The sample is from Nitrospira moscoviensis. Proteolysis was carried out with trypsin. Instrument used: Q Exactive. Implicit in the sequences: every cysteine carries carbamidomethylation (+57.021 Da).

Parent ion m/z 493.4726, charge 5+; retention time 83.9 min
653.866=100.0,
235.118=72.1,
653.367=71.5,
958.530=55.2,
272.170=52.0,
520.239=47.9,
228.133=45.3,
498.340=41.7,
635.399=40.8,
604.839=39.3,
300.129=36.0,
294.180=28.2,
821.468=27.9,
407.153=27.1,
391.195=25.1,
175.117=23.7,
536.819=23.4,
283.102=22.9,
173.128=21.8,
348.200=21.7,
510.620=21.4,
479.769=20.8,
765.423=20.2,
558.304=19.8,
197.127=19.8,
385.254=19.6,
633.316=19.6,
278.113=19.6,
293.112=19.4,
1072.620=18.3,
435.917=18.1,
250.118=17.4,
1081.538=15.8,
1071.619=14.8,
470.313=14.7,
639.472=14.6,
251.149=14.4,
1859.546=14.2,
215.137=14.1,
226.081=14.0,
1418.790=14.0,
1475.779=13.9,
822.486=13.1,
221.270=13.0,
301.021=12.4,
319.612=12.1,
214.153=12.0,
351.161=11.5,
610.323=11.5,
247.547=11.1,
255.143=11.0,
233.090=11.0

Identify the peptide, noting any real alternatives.
INYELLGNQLPHIHWHLIPR (confidence 0.99)

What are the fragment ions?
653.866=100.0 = y10^2 M+1,
235.118=72.1 = internal-PH,
653.367=71.5 = y10^2,
958.530=55.2 = y7,
272.170=52.0 = y2,
520.239=47.9 = b4,
228.133=45.3 = b2,
498.340=41.7 = y4,
635.399=40.8 = y5,
604.839=39.3 = y9^2,
300.129=36.0 = internal-GNQ,
294.180=28.2 = ?,
821.468=27.9 = y6,
407.153=27.1 = internal-NYE,
391.195=25.1 = b3,
175.117=23.7 = y1,
536.819=23.4 = ?,
283.102=22.9 = ?,
173.128=21.8 = ?,
348.200=21.7 = internal-LPH,
510.620=21.4 = ?,
479.769=20.8 = y7^2,
765.423=20.2 = y12-17^2,
558.304=19.8 = ?,
197.127=19.8 = ?,
385.254=19.6 = y3,
633.316=19.6 = b5,
278.113=19.6 = internal-NY,
293.112=19.4 = internal-YE,
1072.620=18.3 = y8 M+1,
435.917=18.1 = y10^3,
250.118=17.4 = internal-NY-28,
1081.538=15.8 = ?,
1071.619=14.8 = y8,
470.313=14.7 = ?,
639.472=14.6 = ?,
251.149=14.4 = internal-HI,
1859.546=14.2 = ?,
215.137=14.1 = ?,
226.081=14.0 = ?,
1418.790=14.0 = y11,
1475.779=13.9 = ?,
822.486=13.1 = ?,
221.270=13.0 = ?,
301.021=12.4 = ?,
319.612=12.1 = ?,
214.153=12.0 = ?,
351.161=11.5 = ?,
610.323=11.5 = b15^3,
247.547=11.1 = ?,
255.143=11.0 = y2-17,
233.090=11.0 = ?